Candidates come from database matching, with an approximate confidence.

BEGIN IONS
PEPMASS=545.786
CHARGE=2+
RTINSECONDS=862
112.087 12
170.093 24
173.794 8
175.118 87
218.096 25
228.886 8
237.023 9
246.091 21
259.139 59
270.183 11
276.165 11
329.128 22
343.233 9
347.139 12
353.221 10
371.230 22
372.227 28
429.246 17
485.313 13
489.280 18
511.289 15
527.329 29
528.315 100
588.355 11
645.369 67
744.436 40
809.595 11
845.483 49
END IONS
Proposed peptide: NMTVGVVGTGR (99%)
Elemental formula: C44H79N15O15S; Calculated monoisotopic mass: 1089.5601 Da; Intensity explained: 49%; Bonds covered: 6 of 10; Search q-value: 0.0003; Protein match: Lactate dehydrogenase (CPZ25_012610, A0A4P9C944); Protein's organism: Eubacterium maltosivorans; Observed mass: 1089.557 Da
Annotated peaks:
  112.09 R-NH3 immonium
  175.12 y1
  218.10 a2
  246.09 b2
  329.13 b3-H2O
  347.14 b3
  489.28 y5
  588.36 y6
  645.37 y7
  744.44 y8
  845.48 y9

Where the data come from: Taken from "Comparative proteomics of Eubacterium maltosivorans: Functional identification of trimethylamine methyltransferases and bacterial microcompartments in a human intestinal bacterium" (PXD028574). Species sampled: Eubacterium maltosivorans. Recorded for this sample: material: cells; medium: basal medium with 2.5 g/L peptone and 2.5 g/L yeast extract; treatment: carnitine; dose: 20 mM; time: late exponential phase. Proteolysis was carried out with trypsin. Instrument: Orbitrap Exploris 480 (fragmentation by HCD).